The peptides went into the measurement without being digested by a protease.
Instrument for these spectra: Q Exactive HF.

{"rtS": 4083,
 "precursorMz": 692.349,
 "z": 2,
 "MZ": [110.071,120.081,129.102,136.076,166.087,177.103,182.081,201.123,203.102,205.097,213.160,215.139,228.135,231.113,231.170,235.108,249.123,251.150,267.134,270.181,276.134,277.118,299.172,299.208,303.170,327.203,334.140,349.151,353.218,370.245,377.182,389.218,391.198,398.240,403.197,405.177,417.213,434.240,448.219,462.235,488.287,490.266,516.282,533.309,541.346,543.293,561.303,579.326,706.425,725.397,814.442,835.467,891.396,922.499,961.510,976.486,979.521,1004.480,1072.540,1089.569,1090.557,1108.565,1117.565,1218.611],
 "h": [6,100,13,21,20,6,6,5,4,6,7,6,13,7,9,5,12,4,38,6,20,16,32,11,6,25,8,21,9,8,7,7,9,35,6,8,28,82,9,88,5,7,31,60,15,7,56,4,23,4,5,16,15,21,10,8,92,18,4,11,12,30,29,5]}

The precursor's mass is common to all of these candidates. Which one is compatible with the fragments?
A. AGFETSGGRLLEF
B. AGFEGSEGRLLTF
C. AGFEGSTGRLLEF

The answer is AGFEGSEGRLLTF, option B. Matched fragment ions of the b and y series: 9 for A, 14 for B and 11 for C.

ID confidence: very high
Fragment annotation:
120.081,Imm-F
166.087,y1
249.123,y2-H2O
267.134,y2
276.134,b3
334.140,int(GFE)
377.182,a4
405.177,b4
490.266,y9 2+
706.425,y6
835.467,y7
891.396,b9
922.499,y8
961.510,y9-H2O
976.486,a10
979.521,y9
1004.480,b10
1089.569,a11
1090.557,y10-H2O
1108.565,y10
1117.565,b11
1218.611,b12